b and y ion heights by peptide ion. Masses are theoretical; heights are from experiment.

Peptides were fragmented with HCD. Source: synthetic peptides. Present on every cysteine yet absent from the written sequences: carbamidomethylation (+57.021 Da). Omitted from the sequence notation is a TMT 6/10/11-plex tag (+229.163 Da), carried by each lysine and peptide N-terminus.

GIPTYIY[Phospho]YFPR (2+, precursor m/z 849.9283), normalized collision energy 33
* 175.119 ... 90 <y1>
* 272.172 ... 330 <y2>
* 287.192 ... 420 <b1>
* 400.276 ... 999 <b2>
* 419.240 ... 50 <y3>
* 497.328 ... 10 <b3>
* 582.303 ... 30 <y4>
* 598.376 ... 70 <b4>
* 650.294 ... 30 <y9++>
* 761.440 ... 100 <b5>
* 825.333 ... 40 <y5>
* 874.524 ... 80 <b6>
* 938.417 ... 40 <y6>
* 1101.480 ... 40 <y7>
* 1117.553 ... 50 <b7>
* 1202.528 ... 30 <y8>
* 1280.617 ... 30 <b8>
* 1299.581 ... 350 <y9>
* 1412.665 ... 20 <y10>
* 1427.685 ... 40 <b9>
* 1524.738 ... 20 <b10>

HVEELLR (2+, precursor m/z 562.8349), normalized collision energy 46
* 175.119 ... 999 <y1>
* 288.203 ... 100 <y2>
* 362.695 ... 170 <b4++>
* 367.229 ... 659 <b1>
* 401.287 ... 210 <y3>
* 466.298 ... 290 <b2>
* 530.330 ... 180 <y4>
* 595.340 ... 380 <b3>
* 659.372 ... 100 <y5>
* 724.383 ... 509 <b4>
* 758.441 ... 150 <y6>
* 837.467 ... 60 <b5>

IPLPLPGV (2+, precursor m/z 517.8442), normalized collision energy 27
* 272.160 ... 999 <y3>
* 343.254 ... 120 <b1>
* 482.297 ... 10 <y5>
* 553.391 ... 160 <b3>
* 650.444 ... 10 <b4>
* 763.528 ... 789 <b5>